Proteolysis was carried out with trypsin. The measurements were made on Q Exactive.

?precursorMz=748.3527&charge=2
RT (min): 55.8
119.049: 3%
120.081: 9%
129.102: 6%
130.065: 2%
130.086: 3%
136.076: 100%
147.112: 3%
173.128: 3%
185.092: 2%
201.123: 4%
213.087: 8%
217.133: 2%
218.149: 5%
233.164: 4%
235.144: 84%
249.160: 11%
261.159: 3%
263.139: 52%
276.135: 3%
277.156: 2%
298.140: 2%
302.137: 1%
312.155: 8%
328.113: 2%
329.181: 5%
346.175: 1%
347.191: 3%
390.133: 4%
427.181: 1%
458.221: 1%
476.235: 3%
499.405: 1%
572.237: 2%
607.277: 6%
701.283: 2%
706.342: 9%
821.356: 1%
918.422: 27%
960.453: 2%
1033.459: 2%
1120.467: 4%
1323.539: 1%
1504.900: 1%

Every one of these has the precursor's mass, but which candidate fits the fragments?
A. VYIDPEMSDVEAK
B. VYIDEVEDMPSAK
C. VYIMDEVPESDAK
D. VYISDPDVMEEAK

D, namely VYISDPDVMEEAK. Count the b and y ions that match: 5 for A, 4 for B, 4 for C and 10 for D.

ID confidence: almost certain, 99%
What each peak is:
Imm-Y	136.076
a2	235.144
b2	263.139
y8	918.422
internal YI-CO	249.160
y6	706.342
internal DP	213.087
internal PDV	312.155
y5	607.277
y1-H2O	129.102
y2	218.149
y3-H2O	329.181
y2-NH3	201.123
internal MEE	390.133
y10	1120.467
y3	347.191
y1	147.112
y1-NH3	130.086
y4	476.235
internal YI	277.156
internal PDVMEE	701.283
internal DP-CO	185.092
y9	1033.459
internal PDVME	572.237
internal DPD	328.113
y4-H2O	458.221
internal DPDV	427.181